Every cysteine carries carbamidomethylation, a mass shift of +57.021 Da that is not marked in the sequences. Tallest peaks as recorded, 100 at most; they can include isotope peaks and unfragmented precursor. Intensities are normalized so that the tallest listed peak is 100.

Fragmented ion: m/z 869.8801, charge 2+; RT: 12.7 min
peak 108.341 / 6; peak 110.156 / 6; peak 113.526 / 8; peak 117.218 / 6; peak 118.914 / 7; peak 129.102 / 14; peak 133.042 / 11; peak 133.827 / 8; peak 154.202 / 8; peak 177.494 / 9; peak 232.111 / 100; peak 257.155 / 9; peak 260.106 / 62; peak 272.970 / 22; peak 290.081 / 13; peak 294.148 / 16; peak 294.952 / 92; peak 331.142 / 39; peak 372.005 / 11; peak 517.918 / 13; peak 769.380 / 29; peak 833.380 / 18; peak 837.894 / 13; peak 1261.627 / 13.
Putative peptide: CVACESAKPGANAEM(+15.99)K
Confidence in the match: 0.90
Lower-ranked matches: none close
Calculated mass: 1737.7484 Da; Precursor error: -1.6 ppm; Share of listed intensity explained: 57%; Bonds covered: 4 of 15; Protein match: Nuclear pore complex protein Nup153 (nup153.S, A0A1L8FSD4); Neutral mass: 1737.746 Da
Peak assignments: {"129.102": "y1-H2O", "133.042": "a1", "232.111": "a2", "260.106": "b2", "290.081": "int CE", "294.148": "y2", "331.142": "b3", "769.380": "y8-CH4SO", "833.380": "y8"}

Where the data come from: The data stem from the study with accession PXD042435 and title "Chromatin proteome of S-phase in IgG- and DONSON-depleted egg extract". The sample is from Xenopus laevis. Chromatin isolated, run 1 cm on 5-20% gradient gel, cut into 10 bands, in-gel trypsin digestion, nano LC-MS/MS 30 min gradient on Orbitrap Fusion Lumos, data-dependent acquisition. Experimental condition: material: egg extract replicating chromatin; fraction: band 04. Enzyme: trypsin. Which instrument? Orbitrap Fusion Lumos.